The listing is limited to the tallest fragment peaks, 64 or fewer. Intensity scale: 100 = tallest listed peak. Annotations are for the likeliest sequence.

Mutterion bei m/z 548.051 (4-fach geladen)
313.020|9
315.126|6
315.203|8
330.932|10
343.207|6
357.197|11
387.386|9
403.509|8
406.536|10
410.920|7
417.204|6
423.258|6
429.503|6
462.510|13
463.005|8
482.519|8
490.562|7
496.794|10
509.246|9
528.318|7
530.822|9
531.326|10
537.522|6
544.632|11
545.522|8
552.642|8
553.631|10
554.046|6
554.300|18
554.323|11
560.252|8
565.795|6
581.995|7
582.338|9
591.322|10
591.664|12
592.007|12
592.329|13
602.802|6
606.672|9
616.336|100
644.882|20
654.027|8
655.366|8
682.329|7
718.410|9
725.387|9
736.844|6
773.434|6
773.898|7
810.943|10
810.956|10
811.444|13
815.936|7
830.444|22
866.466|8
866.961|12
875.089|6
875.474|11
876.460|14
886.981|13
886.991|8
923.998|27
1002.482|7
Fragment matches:
423.258	y8++
530.822	y10++ +SK
644.882	y12++ +ID
718.410	y13++ +F
810.956	y15++ +GQ
875.474	y16++ +E
923.998	y17++ +P
616.336	y17+++
654.027	y18+++ +I
773.434	y14-H2O++
866.466	y16-H2O++
866.961	y16-NH3++
531.326	y10++ isotope
Call: ASAIPEGQFIDSKKASEKLLG, strong, 90%
PTMs: none
Chemical formula: C97H161N25O32
Monoisotopic mass: 2188.1739 Da
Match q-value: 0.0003
Neutral mass: 2188.175 Da

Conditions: organism=Mus musculus. Experimental condition: material: muscle; extract: endogenous peptide extract. The peptides were not produced by a protease digestion step. The instrument in this experiment was timsTOF HT.